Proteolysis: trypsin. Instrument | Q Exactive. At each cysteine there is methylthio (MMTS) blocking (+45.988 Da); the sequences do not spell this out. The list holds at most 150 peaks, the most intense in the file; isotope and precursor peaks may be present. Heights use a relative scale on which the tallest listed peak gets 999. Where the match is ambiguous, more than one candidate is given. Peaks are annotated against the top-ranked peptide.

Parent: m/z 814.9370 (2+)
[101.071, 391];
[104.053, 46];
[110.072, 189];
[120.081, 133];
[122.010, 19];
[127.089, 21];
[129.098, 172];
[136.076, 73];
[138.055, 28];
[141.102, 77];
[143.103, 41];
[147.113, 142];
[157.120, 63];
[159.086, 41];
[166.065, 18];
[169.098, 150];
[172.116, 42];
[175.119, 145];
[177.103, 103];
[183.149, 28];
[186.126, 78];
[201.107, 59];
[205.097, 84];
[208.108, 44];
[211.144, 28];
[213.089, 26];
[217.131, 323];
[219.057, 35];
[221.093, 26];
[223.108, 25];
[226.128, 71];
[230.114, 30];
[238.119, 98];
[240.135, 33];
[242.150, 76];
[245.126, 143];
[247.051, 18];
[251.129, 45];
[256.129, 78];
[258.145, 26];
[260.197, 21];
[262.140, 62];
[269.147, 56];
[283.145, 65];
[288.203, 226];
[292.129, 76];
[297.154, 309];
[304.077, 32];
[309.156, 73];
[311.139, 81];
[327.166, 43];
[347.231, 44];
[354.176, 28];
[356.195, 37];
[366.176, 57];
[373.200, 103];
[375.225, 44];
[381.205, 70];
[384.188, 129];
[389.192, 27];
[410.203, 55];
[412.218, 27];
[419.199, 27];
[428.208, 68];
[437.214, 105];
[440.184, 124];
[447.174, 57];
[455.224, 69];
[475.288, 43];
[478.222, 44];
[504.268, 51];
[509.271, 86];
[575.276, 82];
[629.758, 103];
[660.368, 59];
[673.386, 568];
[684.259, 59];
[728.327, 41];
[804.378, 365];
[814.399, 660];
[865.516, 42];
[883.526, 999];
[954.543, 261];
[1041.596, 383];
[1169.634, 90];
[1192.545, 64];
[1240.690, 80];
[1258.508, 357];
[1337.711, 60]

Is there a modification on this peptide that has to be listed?
No, none to report.

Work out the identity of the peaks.
  147.113 y1+ +K
  347.231 y3+ +TV
  475.288 y4+ +Q
  673.386 y6+ +PT
  883.526 y8+ +PL
  1041.596 y10+ +SA
  1240.690 y12+ +AQ
  205.097 b2+ +GF
  292.129 b3+ +S
  865.516 y8-H2O+
  660.368 y13-H2O++
  728.327 b8-H2O+
  177.103 a2+
  238.119 internal-SPA-H2O
  256.129 internal-SPA
  297.154 internal-PAQ
  309.156 internal-PTQ-H2O
  327.166 internal-PTQ
  384.188 internal-SPAQ
  455.224 internal-PAQSA
  101.071 immonium Q
  120.081 immonium F

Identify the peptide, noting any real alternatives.
* GFSPAQSAPLPTQTVK, 0.99

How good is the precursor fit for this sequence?
The error is +1.5 ppm relative to the theoretical m/z of 814.9358.

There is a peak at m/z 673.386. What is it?
mz=673.386; ion=y6+; description=the last 6 residues (PTQTVK), charge 1+

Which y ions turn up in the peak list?
y1, y3, y4, y6, y8, y10 and y12.

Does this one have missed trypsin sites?
Zero missed sites.